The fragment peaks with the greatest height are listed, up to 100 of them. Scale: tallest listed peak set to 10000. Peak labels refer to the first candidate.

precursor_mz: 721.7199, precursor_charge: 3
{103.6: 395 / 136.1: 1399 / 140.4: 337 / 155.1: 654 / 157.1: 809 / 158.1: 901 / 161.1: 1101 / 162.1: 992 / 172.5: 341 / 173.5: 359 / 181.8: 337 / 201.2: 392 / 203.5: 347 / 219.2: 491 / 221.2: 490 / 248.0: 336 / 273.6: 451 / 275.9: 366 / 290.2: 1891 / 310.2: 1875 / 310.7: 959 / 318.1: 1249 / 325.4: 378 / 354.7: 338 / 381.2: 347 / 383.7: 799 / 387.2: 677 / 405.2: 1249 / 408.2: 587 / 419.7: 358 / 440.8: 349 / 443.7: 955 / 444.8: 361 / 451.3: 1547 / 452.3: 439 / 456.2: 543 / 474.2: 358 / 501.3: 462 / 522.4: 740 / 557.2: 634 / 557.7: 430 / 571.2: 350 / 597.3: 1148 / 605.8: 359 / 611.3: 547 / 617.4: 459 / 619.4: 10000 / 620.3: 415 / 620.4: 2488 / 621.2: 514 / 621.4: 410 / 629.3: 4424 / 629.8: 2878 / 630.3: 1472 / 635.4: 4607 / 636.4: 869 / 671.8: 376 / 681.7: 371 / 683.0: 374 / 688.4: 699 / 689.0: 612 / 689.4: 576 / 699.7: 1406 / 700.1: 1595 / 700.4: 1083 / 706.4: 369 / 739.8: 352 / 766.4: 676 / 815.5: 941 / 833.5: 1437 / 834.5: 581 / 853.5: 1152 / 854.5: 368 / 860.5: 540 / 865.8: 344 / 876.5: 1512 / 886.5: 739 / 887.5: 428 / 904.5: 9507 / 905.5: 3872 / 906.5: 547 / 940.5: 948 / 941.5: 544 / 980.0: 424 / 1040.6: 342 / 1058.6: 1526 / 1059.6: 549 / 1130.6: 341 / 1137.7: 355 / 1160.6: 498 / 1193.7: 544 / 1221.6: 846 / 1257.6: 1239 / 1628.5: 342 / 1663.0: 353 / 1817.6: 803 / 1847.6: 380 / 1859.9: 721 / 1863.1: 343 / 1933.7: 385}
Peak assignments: b2++ = 310.2 | y3++ = 318.1 | y4++ = 383.7 | y1 = 451.3 | y1 isotope = 452.3 | y2 = 522.4 | y3-H2O = 617.4 | b2 = 619.4 | b2 isotope = 620.3 | y3 = 635.4 | y3 isotope = 636.4 | b7++ = 699.7 | y4 = 766.4 | y5 = 853.5 | y5 isotope = 854.5 | y6 = 940.5 | y6 isotope = 941.5
Peptide call: [+304.2054]-S[+79.9663]M[+15.9949]K[+304.2054]TASSMLAK[+304.2054]
Chance of being right: 40%
Other contenders: [+304.2054]-SM[+15.9949]K[+304.2054]T[+79.9663]ASSMLAK[+304.2054] (confidence 40%); [+304.2054]-SM[+15.9949]K[+304.2054]TAS[+79.9663]SMLAK[+304.2054] (confidence 10%)
Too few site-determining ions to place the modification firmly.

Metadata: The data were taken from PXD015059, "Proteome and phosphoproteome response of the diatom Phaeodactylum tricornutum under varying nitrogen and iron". The sample was obtained from Phaeodactylum tricornutum. Recorded for this sample: material: cells; fraction: fraction 2. Instrument: LTQ Orbitrap Velos. The fragment scans are low resolution (about ±0.5 m/z).